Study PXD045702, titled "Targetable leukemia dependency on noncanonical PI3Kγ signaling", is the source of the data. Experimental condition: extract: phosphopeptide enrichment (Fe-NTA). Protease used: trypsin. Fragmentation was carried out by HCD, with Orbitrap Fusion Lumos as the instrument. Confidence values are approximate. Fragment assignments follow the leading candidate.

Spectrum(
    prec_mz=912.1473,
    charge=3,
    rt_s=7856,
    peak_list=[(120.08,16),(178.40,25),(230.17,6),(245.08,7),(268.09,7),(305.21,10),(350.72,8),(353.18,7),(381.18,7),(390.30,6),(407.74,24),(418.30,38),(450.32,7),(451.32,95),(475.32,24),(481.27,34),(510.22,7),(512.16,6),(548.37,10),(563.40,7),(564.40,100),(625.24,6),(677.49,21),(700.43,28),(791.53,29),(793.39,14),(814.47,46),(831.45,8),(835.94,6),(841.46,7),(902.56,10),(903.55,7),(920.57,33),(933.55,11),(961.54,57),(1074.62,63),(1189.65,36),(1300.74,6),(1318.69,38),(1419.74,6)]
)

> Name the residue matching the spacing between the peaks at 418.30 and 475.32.
The two peaks differ by 57.02; this matches glycine (G), residue mass 57.02.

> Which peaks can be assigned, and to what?
451.32 -> y1, 564.40 -> y2, 677.49 -> y3, 791.53 -> y4, 920.57 -> y5, 418.30 -> b1, 475.32 -> b2, 700.43 -> b4, 814.47 -> b5, 961.54 -> b6, 1074.62 -> b7, 1189.65 -> b8, 1318.69 -> b9, 1419.74 -> b10, 902.56 -> y5-18, 903.55 -> y5-17, 390.30 -> a1, 933.55 -> a6, 245.08 -> internal-DE, 120.08 -> imm F, 305.21 -> whole tag

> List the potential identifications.
(tmtpro)-LGPQNFIDETS(ph)DIENLLK(tmtpro) (95%)

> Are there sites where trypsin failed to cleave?
Zero.

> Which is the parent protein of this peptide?
Ribosome biogenesis protein BMS1 homolog (BMS1, Q14692), residues 629 to 646.